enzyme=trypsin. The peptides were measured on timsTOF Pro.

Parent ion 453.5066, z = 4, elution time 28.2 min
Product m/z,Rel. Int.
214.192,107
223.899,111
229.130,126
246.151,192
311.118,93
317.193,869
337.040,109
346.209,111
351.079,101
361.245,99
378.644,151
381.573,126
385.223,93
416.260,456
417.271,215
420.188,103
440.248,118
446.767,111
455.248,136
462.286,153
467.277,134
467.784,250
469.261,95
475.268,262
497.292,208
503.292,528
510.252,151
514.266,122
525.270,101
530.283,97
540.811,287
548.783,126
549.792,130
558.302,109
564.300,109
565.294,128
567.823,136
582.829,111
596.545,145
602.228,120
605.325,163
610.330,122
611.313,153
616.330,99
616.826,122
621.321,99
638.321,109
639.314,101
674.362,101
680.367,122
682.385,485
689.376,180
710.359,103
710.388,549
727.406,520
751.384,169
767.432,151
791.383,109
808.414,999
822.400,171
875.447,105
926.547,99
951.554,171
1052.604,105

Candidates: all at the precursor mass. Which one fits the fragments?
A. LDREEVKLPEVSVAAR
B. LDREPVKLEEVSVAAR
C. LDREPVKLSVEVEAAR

B, peptide LDREPVKLEEVSVAAR. Matched b and y ion counts: 7 for A, 10 for B and 6 for C.

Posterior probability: 99%
Marked peaks: y2-NH3 = 229.130 | y3 = 317.193 | b3 = 385.223 | y4 = 416.260 | b8-H2O(2+) = 467.277 | y5 = 503.292 | b4 = 514.266 | b9(2+) = 540.811 | b10(2+) = 605.325 | b5 = 611.313 | a6 = 682.385 | b12-H2O(2+) = 689.376 | b6 = 710.388 | b8 = 951.554